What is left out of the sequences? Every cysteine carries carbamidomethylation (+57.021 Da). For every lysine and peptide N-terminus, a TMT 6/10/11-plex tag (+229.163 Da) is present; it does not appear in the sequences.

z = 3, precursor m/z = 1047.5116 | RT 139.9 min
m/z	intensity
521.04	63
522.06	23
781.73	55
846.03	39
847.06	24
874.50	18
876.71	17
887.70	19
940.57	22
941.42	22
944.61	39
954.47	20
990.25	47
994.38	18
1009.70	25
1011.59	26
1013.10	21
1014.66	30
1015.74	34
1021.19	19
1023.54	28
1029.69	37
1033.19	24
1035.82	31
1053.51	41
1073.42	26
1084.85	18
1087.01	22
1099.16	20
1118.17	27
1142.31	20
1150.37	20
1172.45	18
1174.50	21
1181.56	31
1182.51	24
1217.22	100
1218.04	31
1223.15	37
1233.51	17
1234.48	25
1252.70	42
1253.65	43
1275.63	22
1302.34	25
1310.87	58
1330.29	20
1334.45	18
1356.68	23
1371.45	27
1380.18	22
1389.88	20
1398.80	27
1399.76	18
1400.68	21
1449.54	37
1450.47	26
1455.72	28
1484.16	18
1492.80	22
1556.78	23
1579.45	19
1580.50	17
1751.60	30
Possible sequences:
1) LGQLEGLLQAHGDEGCGACGGVQEELGR picked at isotope +1 (prob. 70%)
2) LGQLEGLLQAHGDEGCGACGGVQ(deam)EELGR (prob. 10%)
3) something unlisted (prob. 20%)
Measured neutral mass: 3139.513 Da (M+1 peak)
Annotation, taking the likeliest candidate: 1449.54 = y14 | 940.57 = b7 | 1053.51 = b8 +L | 1181.56 = b9 +Q | 1252.70 = b10 +A | 1389.88 = b11 +H | 781.73 = b13 2+ +GD | 846.03 = b14 2+ +E | 874.50 = b15 2+ +G | 954.47 = b16 2+ +C | 1118.17 = b20-H2O 2+ | 944.61 = y18 2+ or y9 | 1182.51 = b9 isotope | 1450.47 = y14 isotope

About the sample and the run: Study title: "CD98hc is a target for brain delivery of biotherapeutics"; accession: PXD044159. Origin (species): Homo sapiens. Enzyme used for proteolysis: trypsin. Which instrument and fragmentation? Orbitrap Fusion and CID. Low-resolution MS/MS; allow 0.5 m/z on fragment masses.